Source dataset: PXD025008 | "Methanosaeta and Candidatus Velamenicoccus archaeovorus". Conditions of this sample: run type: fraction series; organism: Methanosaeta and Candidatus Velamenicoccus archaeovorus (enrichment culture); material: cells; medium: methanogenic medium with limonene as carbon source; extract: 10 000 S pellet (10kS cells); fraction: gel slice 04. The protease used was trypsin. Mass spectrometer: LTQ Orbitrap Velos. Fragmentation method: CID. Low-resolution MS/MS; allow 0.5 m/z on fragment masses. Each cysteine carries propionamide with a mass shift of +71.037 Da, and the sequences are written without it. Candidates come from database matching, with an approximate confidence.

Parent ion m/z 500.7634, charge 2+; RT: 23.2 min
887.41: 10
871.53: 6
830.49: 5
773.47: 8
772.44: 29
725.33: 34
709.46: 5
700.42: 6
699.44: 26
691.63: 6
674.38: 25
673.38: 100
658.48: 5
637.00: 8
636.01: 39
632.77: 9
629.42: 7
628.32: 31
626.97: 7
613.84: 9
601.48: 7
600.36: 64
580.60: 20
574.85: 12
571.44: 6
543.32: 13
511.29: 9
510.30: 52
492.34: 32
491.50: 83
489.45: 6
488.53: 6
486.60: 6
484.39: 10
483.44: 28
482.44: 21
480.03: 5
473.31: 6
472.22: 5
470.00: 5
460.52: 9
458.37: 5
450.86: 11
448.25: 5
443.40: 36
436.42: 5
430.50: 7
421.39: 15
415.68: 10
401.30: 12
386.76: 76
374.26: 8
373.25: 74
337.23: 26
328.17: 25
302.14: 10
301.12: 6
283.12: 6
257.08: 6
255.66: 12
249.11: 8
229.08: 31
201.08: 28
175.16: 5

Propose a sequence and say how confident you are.
DLVYHPTR, probability 0.99

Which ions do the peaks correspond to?
175.16 y1, 373.25 y3, 510.30 y4, 255.66 y4++, 673.38 y5, 337.23 y5++, 772.44 y6, 386.76 y6++, 443.40 y7++, 229.08 b2, 328.17 b3, 628.32 b5, 725.33 b6, 473.31 b4-H2O, 201.08 a2, 491.50 parent-H2O++, 374.26 y3 13C, 511.29 y4 13C, 629.42 b5 13C, 674.38 y5 13C, 773.47 y6 13C